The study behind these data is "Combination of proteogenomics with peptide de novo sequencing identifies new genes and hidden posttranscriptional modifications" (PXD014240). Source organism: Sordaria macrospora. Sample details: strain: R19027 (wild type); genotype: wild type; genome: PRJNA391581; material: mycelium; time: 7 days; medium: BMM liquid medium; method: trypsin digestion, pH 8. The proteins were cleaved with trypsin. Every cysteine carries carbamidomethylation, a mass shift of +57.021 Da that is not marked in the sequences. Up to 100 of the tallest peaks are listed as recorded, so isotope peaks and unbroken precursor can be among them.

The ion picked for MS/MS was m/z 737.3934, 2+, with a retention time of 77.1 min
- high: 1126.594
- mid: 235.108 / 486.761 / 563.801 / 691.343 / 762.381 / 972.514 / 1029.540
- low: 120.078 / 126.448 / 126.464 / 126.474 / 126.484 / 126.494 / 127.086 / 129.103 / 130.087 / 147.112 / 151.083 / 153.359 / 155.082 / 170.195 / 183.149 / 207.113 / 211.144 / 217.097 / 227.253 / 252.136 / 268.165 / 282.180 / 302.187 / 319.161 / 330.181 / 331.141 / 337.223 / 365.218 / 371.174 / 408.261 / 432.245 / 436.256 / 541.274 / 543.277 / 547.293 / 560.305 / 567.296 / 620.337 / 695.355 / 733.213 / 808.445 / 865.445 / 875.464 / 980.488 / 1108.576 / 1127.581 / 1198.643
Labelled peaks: 147.112 y1 | 319.161 y3 | 432.245 y4 | 560.305 y5 | 691.343 y6 | 762.381 y7 | 875.464 y8 | 972.514 y9 | 486.761 y9^2+ | 1029.540 y10 | 1126.594 y11 | 563.801 y11^2+ | 620.337 y12^2+ | 235.108 b2 | 129.103 y1-18 | 130.087 y1-17 | 543.277 y5-17 | 1108.576 y11-18 | 217.097 b2-18 | 330.181 b3-18 | 207.113 a2 | 127.086 int. PG-28 | 155.082 int. PG | 183.149 int. IP-28 | 211.144 int. IP | 252.136 int. PGP | 268.165 int. IPG | 282.180 int. PLA | 331.141 int. AMQ | 365.218 int. IPGP | 436.256 int. PGPLA | 567.296 int. PGPLAM | 120.078 immonium F
Best candidate: FSIPGPLAMQIGDK (confidence 0.99)
Formula: C67H108N16O19S
Calculated monoisotopic mass: 1472.7697 Da
Bond coverage: 11 of 13
Protein's organism: Sordaria macrospora